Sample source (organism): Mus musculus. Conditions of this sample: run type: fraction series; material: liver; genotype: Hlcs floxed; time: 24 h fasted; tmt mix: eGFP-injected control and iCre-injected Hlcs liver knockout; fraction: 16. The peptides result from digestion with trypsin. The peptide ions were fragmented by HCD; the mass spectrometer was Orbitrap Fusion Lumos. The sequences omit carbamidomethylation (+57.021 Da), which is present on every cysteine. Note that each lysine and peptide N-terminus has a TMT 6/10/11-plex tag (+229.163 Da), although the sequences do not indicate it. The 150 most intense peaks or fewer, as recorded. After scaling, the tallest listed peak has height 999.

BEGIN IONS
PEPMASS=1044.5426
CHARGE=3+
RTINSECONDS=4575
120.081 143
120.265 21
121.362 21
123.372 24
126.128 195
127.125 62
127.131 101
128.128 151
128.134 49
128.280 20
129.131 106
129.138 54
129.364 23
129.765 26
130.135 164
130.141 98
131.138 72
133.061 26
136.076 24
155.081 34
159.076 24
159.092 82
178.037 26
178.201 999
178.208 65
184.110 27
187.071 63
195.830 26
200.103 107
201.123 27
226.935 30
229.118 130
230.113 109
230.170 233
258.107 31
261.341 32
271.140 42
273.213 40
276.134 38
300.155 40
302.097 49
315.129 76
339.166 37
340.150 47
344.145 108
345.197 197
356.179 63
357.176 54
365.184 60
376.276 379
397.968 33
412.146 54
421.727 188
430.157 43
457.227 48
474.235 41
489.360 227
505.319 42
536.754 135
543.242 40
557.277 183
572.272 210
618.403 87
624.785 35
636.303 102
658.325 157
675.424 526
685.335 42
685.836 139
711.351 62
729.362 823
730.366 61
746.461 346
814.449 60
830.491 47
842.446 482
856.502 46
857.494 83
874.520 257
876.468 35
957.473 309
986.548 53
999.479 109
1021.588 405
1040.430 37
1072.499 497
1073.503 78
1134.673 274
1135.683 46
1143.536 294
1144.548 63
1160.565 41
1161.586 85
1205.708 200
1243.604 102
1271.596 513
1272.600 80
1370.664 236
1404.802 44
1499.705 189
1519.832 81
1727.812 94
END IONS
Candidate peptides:
#1 DPDTAIDDAQVELDAQALFQAGELK: 0.99
PTMs: only the fixed ones | Elemental formula: C131[13C]8H221N31[15N]2O48 | Calculated mass: 3130.6076 Da | Precursor mass error: -0.5 ppm | Backbone bonds with an ion: 22 of 24 | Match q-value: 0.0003 | Protein match: Annexin A5 (Anxa5, P48036) | Location: 160-184 | Taxon: Mus musculus
Assignments: 120.08 -> imm. F, 126.13 -> reporter ion, 127.13 -> reporter ion, 127.13 -> reporter ion, 128.13 -> reporter ion, 128.13 -> reporter ion, 129.13 -> reporter ion, 129.14 -> reporter ion, 130.14 -> reporter ion, 130.14 -> reporter ion, 131.14 -> reporter ion, 159.08 -> internal-DA-CO, 187.07 -> internal-DA, 200.10 -> internal-AQ, 201.12 -> internal-ID-CO, 229.12 -> internal-ID, 230.17 -> cleaved tag, 258.11 -> internal-AGE, 271.14 -> internal-AQA, 276.13 -> internal-FQ, 300.16 -> internal-AID, 302.10 -> internal-DDA, 315.13 -> internal-DAQ, 339.17 -> internal-QVE-H2O, 344.15 -> internal-IDD, 345.20 -> b1, 357.18 -> internal-QVE, 376.28 -> y1, 430.16 -> internal-DDAQ, 457.23 -> internal-VELD, 489.36 -> y2, 557.28 -> b3, 618.40 -> y3, 658.33 -> b4, 675.42 -> y4, 711.35 -> b5-H2O, 729.36 -> b5, 730.37 -> b5 isotope, 746.46 -> y5, 814.45 -> a6, 842.45 -> b6, 856.50 -> y6-H2O, 857.49 -> y6-NH3, 874.52 -> y6, 957.47 -> b7, 1021.59 -> y7, 1072.50 -> b8, 1073.50 -> b8 isotope, 1134.67 -> y8, 1135.68 -> y8 isotope, 1143.54 -> b9, 1144.55 -> b9 isotope, 1205.71 -> y9, 1243.60 -> a10, 1271.60 -> b10, 1272.60 -> b10 isotope, 1370.66 -> b11, 1404.80 -> y11, 1499.71 -> b12, 1519.83 -> y12, 1727.81 -> b14